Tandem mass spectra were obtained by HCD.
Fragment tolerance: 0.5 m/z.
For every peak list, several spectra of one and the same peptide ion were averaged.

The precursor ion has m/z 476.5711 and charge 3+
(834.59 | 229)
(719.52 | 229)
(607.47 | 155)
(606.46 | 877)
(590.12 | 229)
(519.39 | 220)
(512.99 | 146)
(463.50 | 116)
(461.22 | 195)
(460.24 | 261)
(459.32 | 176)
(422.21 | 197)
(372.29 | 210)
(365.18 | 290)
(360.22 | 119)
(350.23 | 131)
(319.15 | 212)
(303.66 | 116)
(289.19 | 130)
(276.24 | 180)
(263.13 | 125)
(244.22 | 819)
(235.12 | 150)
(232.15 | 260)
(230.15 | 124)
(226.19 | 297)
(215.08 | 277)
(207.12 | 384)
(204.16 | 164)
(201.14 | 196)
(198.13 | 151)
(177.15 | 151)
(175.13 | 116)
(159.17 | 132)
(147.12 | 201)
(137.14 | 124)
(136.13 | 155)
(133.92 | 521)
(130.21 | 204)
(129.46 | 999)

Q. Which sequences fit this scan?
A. AC(cam)QSFDISFKPK - 99%

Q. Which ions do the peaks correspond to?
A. 147.12 is y1, 204.16 is a2, 226.19 is y2-H2O, 232.15 is b2, 244.22 is y2, 360.22 is b3, 372.29 is y3, 519.39 is y4, 606.46 is y5, 607.47 is y5 iso1, 719.52 is y6, 834.59 is y7

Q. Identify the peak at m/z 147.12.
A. m/z 147.12 is identified as y1, representing the last residue (K), charge 1+.

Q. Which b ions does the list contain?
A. b2 and b3.